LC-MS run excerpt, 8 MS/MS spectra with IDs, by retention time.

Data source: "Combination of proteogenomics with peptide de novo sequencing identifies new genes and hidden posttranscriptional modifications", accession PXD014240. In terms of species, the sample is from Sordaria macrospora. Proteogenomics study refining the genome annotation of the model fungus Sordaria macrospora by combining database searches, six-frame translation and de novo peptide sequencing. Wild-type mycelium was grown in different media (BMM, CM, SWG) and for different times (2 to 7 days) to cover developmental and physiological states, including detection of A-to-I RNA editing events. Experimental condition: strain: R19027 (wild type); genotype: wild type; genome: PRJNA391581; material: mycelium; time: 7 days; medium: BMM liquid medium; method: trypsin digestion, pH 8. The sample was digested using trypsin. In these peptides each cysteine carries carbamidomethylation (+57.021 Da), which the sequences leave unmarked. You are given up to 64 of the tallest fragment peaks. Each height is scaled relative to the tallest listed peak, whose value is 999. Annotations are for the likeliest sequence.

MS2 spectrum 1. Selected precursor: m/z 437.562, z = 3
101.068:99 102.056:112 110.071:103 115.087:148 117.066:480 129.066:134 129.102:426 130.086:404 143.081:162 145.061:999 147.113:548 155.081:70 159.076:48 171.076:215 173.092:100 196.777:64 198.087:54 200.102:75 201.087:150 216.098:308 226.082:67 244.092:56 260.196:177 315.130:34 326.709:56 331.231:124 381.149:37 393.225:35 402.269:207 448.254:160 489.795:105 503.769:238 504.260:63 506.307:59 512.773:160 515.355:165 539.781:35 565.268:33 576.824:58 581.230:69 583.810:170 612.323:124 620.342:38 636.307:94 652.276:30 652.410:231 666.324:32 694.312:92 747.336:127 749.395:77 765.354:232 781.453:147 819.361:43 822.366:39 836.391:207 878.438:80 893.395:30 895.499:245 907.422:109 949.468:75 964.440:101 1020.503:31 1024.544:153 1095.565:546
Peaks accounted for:
147.113	y1
260.196	y2
331.231	y3
402.269	y4
515.355	y5
652.410	y6
326.709	y6²⁺
781.453	y7
895.499	y8
448.254	y8²⁺
1024.544	y9
512.773	y9²⁺
1095.565	y10
583.810	y11²⁺
612.323	y12²⁺
145.061	b2
216.098	b3
129.102	y1-H2O
130.086	y1-NH3
503.769	y9-H2O²⁺
504.260	y9-NH3²⁺
539.781	y10-NH3²⁺
198.087	b3-H2O
117.066	a2
115.087	int AA-CO
129.066	int GA
143.081	int AA
173.092	int AE-CO
200.102	int GAA
201.087	int AE
226.082	int EN-H2O
244.092	int EN
315.130	int AEN
381.149	int NEH
393.225	int HLAA
102.056	imm E
110.071	imm H
Matches:
1) SGAAENEHLAAIK, probability 99%
Elemental formula: C55H91N17O20
Bonds covered: 12 of 12
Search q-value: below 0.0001
Protein match: Peroxisomal hydratase-dehydrogenase-epimerase (SMACR_09269, A0A8S8ZHD1)
Measured neutral mass: 1309.664 Da

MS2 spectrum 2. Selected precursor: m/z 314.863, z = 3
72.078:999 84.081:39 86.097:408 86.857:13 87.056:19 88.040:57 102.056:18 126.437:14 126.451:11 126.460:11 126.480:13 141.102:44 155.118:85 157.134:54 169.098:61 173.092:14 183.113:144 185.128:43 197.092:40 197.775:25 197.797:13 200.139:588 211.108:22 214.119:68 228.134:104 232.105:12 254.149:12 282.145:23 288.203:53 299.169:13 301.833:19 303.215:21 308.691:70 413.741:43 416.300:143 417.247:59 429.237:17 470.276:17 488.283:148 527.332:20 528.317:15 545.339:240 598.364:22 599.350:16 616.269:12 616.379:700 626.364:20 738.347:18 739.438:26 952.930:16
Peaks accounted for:
303.215	y2
416.300	y3
545.339	y4
616.379	y5
308.691	y5²⁺
214.119	b2
200.139	y3-NH3²⁺
527.332	y4-H2O
528.317	y4-NH3
598.364	y5-H2O
599.350	y5-NH3
413.741	y7-NH3²⁺
197.092	b2-NH3
157.134	int IA-CO
185.128	int IA
228.134	int NI
299.169	int NIA
470.276	int AELR
84.081	imm K-NH3
86.097	imm L/I
87.056	imm N
102.056	imm E
Matches:
1) VNIAELRK, probability 99%
Elemental formula: C41H75N13O12
Bonds covered: 5 of 7
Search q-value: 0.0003
Protein match: Uncharacterized protein (SMACR_08461, A0A8S8ZEN4)
Measured neutral mass: 941.567 Da

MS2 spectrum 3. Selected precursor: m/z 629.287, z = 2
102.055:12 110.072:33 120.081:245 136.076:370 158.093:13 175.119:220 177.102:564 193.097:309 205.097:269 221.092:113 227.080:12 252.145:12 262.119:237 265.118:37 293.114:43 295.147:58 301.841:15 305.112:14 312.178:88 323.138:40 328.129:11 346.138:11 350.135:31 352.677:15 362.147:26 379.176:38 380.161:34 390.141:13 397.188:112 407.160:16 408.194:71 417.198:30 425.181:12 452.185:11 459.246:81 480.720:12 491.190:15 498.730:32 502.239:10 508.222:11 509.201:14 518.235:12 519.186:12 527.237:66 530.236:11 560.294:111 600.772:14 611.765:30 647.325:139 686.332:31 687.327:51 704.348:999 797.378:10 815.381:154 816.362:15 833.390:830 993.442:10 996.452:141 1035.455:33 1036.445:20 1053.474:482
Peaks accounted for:
175.119	y1
312.178	y2
459.246	y3
560.294	y4
647.325	y5
704.348	y6
352.677	y6²⁺
833.390	y7
417.198	y7²⁺
996.452	y8
498.730	y8²⁺
1053.474	y9
527.237	y9²⁺
600.772	y10²⁺
205.097	b2
262.119	b3
425.181	b4
158.093	y1-NH3
686.332	y6-H2O
687.327	y6-NH3
815.381	y7-H2O
816.362	y7-NH3
408.194	y7-H2O²⁺
1035.455	y9-H2O
1036.445	y9-NH3
518.235	y9-H2O²⁺
177.102	a2
397.188	a4
193.097	int GY-CO
221.092	int GY
265.118	int YE-CO
293.114	int YE
350.135	int GYE
102.055	imm E
110.072	imm H
120.081	imm F
136.076	imm Y
Matches:
1) GFGYEGSTFHR, probability 99%
Elemental formula: C57H76N16O17
Bonds covered: 10 of 10
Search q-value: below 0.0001
Protein match: Peptidyl-prolyl cis-trans isomerase (SMACR_07541, A0A8S8ZZB6)
Measured neutral mass: 1256.559 Da

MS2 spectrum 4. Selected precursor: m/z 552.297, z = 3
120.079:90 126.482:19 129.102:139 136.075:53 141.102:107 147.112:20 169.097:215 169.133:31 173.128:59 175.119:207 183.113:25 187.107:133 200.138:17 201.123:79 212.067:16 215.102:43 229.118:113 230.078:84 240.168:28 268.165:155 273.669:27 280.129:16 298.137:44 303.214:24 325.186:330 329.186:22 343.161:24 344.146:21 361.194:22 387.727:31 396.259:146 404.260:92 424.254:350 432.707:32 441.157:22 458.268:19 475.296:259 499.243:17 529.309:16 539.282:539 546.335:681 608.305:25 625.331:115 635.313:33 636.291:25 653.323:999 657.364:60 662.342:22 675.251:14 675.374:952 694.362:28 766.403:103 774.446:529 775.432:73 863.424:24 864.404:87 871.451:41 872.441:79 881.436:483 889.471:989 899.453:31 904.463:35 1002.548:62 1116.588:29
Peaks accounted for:
175.119	y1
774.446	y8
387.727	y8²⁺
889.471	y9
1002.548	y10
675.374	y13²⁺
653.323	b6
766.403	b7
881.436	b8
872.441	y9-NH3
635.313	b6-H2O
863.424	b8-H2O
864.404	b8-NH3
625.331	a6
173.128	int TV-CO
183.113	int TV-H2O
201.123	int TV
229.118	int LD
120.079	imm F
Matches:
1) (pyro)-QPPFTVLDALSASGLR, probability 90%
Elemental formula: C75H119N19O23
Bonds covered: 5 of 15
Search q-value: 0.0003
Protein match: tRNA (guanine(26)-N(2))-dimethyltransferase (SMACR_01012, A0A8S8ZTR5)
Measured neutral mass: 1653.869 Da

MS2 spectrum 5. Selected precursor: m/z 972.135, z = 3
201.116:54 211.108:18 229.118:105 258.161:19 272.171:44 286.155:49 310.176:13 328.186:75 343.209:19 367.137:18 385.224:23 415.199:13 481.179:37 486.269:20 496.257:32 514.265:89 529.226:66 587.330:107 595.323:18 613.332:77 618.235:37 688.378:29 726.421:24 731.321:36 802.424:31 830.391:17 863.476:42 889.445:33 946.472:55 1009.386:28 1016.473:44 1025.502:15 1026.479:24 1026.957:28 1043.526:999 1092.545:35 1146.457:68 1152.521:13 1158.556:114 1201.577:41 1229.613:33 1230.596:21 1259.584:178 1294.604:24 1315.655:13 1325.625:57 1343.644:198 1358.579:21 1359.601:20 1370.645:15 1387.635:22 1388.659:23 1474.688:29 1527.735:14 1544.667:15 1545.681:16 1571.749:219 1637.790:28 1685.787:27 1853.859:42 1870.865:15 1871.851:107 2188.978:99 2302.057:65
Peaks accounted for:
272.171	y2
343.209	y3
587.330	y5
688.378	y6
802.424	y7
889.445	y8
946.472	y9
1043.526	y10
1158.556	y11
1259.584	y12
1474.688	y14
1571.749	y15
1685.787	y16
2188.978	y21
2302.057	y22
229.118	b2
328.186	b3
514.265	b4
613.332	b5
726.421	b6
863.476	b7
1092.545	b10
1229.613	b11
1343.644	b12
1527.735	b14
1871.851	b17
1370.645	b26²⁺
1025.502	y10-H2O
211.108	b2-H2O
310.176	b3-H2O
496.257	b4-H2O
595.323	b5-H2O
1325.625	b12-H2O
1637.790	b15-H2O
1853.859	b17-H2O
486.269	a4
1315.655	a12
258.161	int VW-CO
286.155	int VW
367.137	int DHN
385.224	int VVW
529.226	int PSQTD
Matches:
1) EVVWVIHGGDHNPSQTDPGSNTPFAPR, probability 99%
Elemental formula: C128H188N38O41
Bonds covered: 22 of 26
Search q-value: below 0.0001
Protein match: feruloyl esterase (SMACR_04544, A0A8S8ZPB0)
Measured neutral mass: 2913.383 Da

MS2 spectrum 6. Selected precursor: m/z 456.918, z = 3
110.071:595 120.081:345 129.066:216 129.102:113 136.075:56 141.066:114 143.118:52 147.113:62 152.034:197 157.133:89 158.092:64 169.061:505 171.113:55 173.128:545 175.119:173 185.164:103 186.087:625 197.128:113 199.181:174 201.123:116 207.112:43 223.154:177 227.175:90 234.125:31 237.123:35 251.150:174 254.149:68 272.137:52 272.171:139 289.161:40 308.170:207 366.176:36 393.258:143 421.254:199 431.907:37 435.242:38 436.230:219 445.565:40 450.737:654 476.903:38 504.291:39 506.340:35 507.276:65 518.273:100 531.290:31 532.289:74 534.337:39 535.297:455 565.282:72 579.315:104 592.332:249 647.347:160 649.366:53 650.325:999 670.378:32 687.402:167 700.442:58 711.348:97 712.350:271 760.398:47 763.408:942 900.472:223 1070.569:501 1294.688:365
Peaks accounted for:
175.119	y1
289.161	y2
436.230	y3
535.297	y4
650.325	y5
763.408	y6
900.472	y7
450.737	y7²⁺
507.276	y8²⁺
1070.569	y9
592.332	y10²⁺
186.087	b2
272.137	y2-NH3
518.273	y4-NH3
1294.688	y11-NH3
169.061	b2-NH3
158.092	a2
143.118	int LG-CO
171.113	int LG
223.154	int LH-CO
251.150	int LH
308.170	int GLH
366.176	int HID
421.254	int LGLH
110.071	imm H
120.081	imm F
Matches:
1) GQLGLHIDVFNR, probability 99%
Elemental formula: C61H97N19O17
Bonds covered: 10 of 11
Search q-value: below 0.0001
Protein match: Nudix hydrolase domain-containing protein (SMACR_03804, A0A8S9A3X7)
Measured neutral mass: 1367.732 Da

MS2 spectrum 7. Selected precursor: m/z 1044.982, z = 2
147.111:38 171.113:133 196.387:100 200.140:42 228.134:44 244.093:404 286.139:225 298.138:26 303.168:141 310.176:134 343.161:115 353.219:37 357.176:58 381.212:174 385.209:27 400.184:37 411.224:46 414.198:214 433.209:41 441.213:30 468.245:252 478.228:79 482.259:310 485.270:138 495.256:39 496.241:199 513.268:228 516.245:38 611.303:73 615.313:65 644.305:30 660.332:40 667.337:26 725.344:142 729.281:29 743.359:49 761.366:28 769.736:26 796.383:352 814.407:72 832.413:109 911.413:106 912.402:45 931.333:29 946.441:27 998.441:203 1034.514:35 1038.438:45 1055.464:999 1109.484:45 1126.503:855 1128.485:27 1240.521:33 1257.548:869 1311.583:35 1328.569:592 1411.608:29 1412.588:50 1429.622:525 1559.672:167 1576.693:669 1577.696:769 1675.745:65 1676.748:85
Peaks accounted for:
147.111	y1
310.176	y2
381.212	y3
482.259	y4
611.303	y5
725.344	y6
796.383	y7
911.413	y8
998.441	y9
1055.464	y10
1126.503	y11
1257.548	y12
1328.569	y13
1429.622	y14
1576.693	y15
1675.745	y16
171.113	b2
286.139	b3
414.198	b4
513.268	b5
660.332	b6
832.413	b8
1038.438	y10-NH3
1109.484	y11-NH3
1240.521	y12-NH3
1411.608	y14-H2O
1412.588	y14-NH3
1559.672	y15-NH3
495.256	b5-H2O
496.241	b5-NH3
743.359	b7-H2O
814.407	b8-H2O
946.441	b9-NH3
485.270	a5
200.140	int QV-CO
228.134	int QV
244.093	int DQ
343.161	int DQV
357.176	int LDQ
1577.696	y15 isotope
1676.748	y16 isotope
Matches:
1) GLDQVFTAMAGSDANETAYK, probability 99%
Elemental formula: C89H137N23O33S
Bonds covered: 18 of 19
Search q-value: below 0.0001
Protein match: 4-aminobutyrate aminotransferase (SMACR_01953, A0A8S8ZN27)
Measured neutral mass: 2087.949 Da

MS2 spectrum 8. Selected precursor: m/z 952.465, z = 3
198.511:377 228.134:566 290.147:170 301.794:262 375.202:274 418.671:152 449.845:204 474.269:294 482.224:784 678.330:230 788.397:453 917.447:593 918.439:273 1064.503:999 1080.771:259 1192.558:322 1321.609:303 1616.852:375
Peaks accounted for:
290.147	y2
474.269	y4
788.397	y6
917.447	y7
1064.503	y8
1192.558	y9
1321.609	y10
228.134	b2
375.202	b3
482.224	int PPTAD
Matches:
1) LNFYSTPPTADITIEQFEQWAIDR, probability 90%
Elemental formula: C131H191N31O41
Bonds covered: 9 of 23
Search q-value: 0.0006
Protein match: DNA primase large subunit (SMACR_08356, A0A8S8ZNB3)
Measured neutral mass: 2854.373 Da